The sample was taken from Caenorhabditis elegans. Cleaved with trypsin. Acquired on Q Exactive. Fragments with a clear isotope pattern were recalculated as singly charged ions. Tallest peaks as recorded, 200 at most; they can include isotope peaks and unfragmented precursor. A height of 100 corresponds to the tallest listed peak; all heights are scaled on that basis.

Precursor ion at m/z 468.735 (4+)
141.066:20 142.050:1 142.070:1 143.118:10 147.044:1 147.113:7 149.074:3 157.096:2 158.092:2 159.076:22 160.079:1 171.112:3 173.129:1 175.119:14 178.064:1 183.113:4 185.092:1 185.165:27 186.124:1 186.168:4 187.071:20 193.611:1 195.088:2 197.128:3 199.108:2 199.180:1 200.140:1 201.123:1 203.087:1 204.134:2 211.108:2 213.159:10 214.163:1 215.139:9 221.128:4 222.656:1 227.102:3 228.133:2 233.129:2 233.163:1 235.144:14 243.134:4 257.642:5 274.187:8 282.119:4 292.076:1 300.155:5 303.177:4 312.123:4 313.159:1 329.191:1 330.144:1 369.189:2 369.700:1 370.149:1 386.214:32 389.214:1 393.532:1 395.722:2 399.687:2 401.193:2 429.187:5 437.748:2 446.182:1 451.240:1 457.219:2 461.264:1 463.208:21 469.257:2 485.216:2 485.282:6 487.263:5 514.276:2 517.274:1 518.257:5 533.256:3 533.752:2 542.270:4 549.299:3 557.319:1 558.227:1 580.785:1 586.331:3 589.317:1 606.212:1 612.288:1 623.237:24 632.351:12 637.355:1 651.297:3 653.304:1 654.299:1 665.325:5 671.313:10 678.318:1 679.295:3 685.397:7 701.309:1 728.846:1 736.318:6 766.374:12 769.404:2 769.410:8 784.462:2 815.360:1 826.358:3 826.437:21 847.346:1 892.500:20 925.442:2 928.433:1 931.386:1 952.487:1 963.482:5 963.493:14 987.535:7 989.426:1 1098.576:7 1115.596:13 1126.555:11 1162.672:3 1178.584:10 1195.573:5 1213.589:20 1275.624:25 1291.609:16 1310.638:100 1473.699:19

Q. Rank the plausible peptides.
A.
1. GELVYPSYHGHFVPNR (very high, 99%)

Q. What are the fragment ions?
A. int(PS-CO) = 157.096; y1-NH3 = 158.092; a2 = 159.076; a2 13C = 160.079; y1 = 175.119; int(PS) = 185.092; int(LV-CO) = 185.165; int(LV-CO) 13C = 186.168; b2 = 187.071; y3²⁺ = 193.611; int(HG) = 195.088; int(VP) = 197.128; int(LV) = 213.159; int(LV) 13C = 214.163; int(EL-CO) = 215.139; int(EL) = 243.134; b3 = 300.155; y3-NH3 = 369.189; y3 = 386.214; int(PSYH) = 485.216; y4 = 485.282; y5 = 632.351; int(PSYHGH) = 679.295; y12-NH3²⁺ = 728.846; y6 = 769.410; y7 = 826.437; y8 = 963.493; y9 = 1126.555; y10-H2O = 1195.573; y10 = 1213.589; y11 = 1310.638; y12 = 1473.699

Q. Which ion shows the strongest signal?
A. The signal at m/z 1310.638 is annotated y11: the last 11 residues (PSYHGHFVPNR), charge 1+.

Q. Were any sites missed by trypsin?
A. Zero missed sites.

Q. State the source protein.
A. BUD13 homolog (bud-13, P30640), residues 399 to 414.

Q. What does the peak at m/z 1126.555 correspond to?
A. That peak, m/z 1126.555, is y9: the last 9 residues (YHGHFVPNR), charge 1+.